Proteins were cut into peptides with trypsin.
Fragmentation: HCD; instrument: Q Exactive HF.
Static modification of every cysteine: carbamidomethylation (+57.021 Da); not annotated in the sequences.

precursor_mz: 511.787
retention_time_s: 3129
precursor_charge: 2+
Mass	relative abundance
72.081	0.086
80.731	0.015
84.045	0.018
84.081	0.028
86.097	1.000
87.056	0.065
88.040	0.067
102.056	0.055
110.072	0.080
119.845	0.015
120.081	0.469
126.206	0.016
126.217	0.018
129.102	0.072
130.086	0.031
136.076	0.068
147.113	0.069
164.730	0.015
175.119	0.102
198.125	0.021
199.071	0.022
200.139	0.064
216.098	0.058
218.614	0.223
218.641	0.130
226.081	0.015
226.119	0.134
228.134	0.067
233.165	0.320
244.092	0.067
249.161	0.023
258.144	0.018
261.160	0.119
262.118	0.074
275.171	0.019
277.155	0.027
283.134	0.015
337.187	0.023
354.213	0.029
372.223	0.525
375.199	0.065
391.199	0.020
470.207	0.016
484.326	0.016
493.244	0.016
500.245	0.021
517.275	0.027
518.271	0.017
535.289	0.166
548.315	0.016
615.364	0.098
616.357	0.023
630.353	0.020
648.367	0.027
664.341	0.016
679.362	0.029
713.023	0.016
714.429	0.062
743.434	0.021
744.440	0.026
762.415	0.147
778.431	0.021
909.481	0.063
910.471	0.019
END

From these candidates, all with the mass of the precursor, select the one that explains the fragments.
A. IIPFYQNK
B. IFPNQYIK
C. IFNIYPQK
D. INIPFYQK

The answer is C.

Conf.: 99%
Annotation:
84.045  Imm-Q-NH3
84.081  Imm-K-NH3
86.097  Imm-L/I
87.056  Imm-N
120.081  Imm-F
129.102  y1-H2O
130.086  y1-NH3
136.076  Imm-Y
147.113  y1
198.125  PQ-CO internal
200.139  NI-CO internal
226.119  PQ internal
228.134  NI internal
233.165  a2
249.161  IY-CO internal
258.144  y2-NH3
261.160  b2
262.118  FN internal
275.171  y2
277.155  IY internal
354.213  y3-H2O
372.223  y3
375.199  b3
391.199  NIY internal
517.275  y4-H2O
535.289  y4
648.367  y5
762.415  y6
909.481  y7